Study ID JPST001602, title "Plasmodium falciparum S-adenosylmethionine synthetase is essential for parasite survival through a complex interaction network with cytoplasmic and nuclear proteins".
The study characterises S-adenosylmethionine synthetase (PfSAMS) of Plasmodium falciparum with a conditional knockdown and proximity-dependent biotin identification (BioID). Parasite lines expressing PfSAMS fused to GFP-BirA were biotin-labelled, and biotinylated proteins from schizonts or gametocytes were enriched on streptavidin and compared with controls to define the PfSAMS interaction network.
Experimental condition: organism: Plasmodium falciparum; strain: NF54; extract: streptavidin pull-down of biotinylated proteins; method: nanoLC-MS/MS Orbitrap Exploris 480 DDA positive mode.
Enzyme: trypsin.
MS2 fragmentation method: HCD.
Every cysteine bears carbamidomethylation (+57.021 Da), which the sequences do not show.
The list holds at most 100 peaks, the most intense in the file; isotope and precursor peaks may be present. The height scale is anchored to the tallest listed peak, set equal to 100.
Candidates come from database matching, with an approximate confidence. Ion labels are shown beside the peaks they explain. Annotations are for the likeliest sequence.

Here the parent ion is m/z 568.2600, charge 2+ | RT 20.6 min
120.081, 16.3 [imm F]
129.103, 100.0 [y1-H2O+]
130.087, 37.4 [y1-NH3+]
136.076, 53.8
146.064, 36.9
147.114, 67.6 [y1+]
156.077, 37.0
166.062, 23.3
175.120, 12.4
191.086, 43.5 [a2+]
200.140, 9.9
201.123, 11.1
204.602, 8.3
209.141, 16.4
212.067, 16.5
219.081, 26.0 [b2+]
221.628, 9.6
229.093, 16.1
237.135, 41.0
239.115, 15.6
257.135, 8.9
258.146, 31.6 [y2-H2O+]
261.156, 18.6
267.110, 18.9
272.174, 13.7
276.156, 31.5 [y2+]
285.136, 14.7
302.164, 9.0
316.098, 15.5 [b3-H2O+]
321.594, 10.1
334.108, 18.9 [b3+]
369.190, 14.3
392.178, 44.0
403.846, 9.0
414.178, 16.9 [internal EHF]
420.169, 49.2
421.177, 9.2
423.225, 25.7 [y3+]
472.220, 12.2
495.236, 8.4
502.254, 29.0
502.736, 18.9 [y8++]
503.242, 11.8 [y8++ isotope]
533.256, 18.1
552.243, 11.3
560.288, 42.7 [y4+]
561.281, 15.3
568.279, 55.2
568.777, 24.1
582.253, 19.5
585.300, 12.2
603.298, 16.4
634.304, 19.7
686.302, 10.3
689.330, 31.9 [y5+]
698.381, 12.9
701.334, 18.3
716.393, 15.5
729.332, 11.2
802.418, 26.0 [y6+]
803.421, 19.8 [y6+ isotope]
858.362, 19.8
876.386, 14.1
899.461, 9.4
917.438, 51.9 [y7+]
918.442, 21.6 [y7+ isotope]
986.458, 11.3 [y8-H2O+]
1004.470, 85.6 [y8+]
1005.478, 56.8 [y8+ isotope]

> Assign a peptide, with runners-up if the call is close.
MSDLEHFEK, high

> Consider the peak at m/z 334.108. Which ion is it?
That's b3+ at m/z 334.108, in other words the first 3 residues (MSD), charge 1+.

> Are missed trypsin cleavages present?
No site was missed.

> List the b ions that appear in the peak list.
b2 and b3.